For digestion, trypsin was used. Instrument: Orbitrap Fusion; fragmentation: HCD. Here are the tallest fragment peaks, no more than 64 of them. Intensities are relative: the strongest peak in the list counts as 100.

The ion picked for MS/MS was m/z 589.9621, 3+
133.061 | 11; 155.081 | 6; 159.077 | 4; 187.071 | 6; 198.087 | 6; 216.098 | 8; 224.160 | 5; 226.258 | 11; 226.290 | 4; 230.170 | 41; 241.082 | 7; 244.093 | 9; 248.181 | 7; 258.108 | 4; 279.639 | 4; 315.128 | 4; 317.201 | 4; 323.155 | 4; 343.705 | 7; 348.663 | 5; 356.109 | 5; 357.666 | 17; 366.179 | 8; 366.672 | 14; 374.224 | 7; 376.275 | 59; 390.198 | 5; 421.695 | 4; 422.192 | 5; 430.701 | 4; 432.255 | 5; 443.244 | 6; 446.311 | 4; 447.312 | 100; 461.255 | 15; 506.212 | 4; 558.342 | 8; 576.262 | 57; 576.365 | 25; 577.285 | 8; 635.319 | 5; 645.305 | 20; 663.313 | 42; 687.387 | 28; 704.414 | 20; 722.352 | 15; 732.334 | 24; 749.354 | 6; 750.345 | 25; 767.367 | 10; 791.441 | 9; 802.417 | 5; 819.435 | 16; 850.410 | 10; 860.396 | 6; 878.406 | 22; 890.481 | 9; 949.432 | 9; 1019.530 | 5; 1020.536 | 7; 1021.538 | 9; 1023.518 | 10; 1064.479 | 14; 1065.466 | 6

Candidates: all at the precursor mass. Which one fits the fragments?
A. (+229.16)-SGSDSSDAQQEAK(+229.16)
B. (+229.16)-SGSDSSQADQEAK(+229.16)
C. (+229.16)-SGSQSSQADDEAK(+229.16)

Option B: (+229.16)-SGSDSSQADQEAK(+229.16). Matched b and y ions stand at 11 for A, 14 for B and 7 for C.

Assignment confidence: 99%
Annotated peaks:
159.077  int(AD-CO)
187.071  int(AD)
198.087  int(SQ-H2O)
216.098  int(SQ)
224.160  y2++
230.170  whole tag
244.093  int(DQ)
258.108  int(QE)
315.128  int(QAD)
317.201  b1
343.705  y4-H2O++
374.224  b2
376.275  y1
443.244  b3-H2O
447.312  y2
461.255  b3
558.342  y3-H2O
635.319  a5
645.305  b5-H2O
663.313  b5
687.387  y4-NH3
704.414  y4
722.352  a6
732.334  b6-H2O
750.345  b6
802.417  y5-NH3
819.435  y5
850.410  a7
860.396  b7-H2O
878.406  b7
890.481  y6
949.432  b8
1064.479  b9